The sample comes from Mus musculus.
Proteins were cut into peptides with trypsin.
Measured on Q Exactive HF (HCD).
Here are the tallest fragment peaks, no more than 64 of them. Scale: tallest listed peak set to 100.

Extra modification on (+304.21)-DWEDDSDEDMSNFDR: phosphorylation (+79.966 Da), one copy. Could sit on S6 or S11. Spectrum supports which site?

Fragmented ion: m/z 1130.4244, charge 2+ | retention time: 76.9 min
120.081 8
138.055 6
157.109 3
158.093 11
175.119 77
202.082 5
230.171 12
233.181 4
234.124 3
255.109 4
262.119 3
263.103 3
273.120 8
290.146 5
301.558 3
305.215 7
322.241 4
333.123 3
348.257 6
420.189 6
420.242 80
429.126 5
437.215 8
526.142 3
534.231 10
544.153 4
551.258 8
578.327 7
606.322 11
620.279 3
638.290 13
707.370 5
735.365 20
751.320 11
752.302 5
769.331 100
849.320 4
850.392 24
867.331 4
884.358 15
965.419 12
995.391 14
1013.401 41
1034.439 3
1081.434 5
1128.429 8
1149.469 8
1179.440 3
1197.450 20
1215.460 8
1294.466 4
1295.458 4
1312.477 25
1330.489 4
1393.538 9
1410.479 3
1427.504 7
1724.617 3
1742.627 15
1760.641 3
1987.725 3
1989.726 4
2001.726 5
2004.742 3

ion(s): y6 at 769.331, y7 at 884.358 and y8 at 1013.401 | fits: S6 | does not fit: S11. The modification resides on S6; written in full, (+304.21)-DWEDDS(+79.97)DEDMSNFDR.

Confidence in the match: 99%
Ions assigned:
120.081,imm F
157.109,y1-H2O
158.093,y1-NH3
175.119,y1
202.082,internal SN
234.124,internal NF-CO
262.119,internal NF
263.103,internal FD
273.120,y2-NH3
290.146,y2
305.215,whole tag
333.123,internal MSN
420.189,y3-NH3
420.242,b1
437.215,y3
534.231,y4-NH3
551.258,y4
578.327,a2
606.322,b2
620.279,y5-H2O
638.290,y5
707.370,a3
735.365,b3
751.320,y6-H2O
752.302,y6-NH3
769.331,y6
850.392,b4
867.331,y7-NH3
884.358,y7
965.419,b5
995.391,y8-H2O
1013.401,y8
1034.439,b6-H3PO4
1081.434,precursor-H3PO4²⁺
1128.429,y9
1149.469,b7-H3PO4
1197.450,y10-H3PO4
1312.477,y11-H3PO4
1393.538,b9-H3PO4
1427.504,y12-H3PO4
1742.627,y14-H3PO4